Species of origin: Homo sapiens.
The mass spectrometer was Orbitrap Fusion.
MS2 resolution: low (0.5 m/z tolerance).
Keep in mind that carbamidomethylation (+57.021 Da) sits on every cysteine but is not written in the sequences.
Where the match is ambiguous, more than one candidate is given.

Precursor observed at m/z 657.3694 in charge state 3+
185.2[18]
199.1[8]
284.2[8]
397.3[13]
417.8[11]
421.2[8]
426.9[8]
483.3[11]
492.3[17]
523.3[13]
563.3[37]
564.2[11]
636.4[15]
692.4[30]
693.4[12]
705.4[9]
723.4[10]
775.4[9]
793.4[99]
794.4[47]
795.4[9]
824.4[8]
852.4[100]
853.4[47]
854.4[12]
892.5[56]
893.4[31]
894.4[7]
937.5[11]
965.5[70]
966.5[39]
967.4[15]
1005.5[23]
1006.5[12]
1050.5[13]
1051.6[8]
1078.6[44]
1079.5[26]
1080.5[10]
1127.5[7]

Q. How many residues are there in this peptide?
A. 17 residues.

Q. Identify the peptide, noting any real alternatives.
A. R(+10)QEVISELLVTEAAHVR(+10) (prob. 99%)

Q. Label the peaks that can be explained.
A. 185.2 is y1, 284.2 is y2, 397.3 is y7++, 421.2 is y3, 426.9 is b7++, 483.3 is b8++ or y13+++, 492.3 is y4, 523.3 is b4, 563.3 is y5, 564.2 is y5 13C, 636.4 is b5, 692.4 is y6, 693.4 is y6 13C, 705.4 is b6-H2O, 723.4 is b6, 775.4 is b14++ or y7-H2O, 793.4 is y7, 794.4 is y7 13C, 824.4 is a7, 852.4 is b7, 853.4 is b7 13C, 892.5 is y8, 893.4 is y8 13C, 965.5 is b8, 966.5 is b8 13C, 1005.5 is y9, 1006.5 is y9 13C, 1078.6 is b9, 1079.5 is b9 13C

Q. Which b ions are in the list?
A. b4, b5, b6, b7, b8 and b9.

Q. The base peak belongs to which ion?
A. The peak at m/z 852.4 belongs to b7, i.e. the first 7 residues (RQEVISE), charge 1+.

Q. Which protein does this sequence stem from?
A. Rho guanine nucleotide exchange factor 1 (ARHGEF1, Q92888), residues 417 to 433.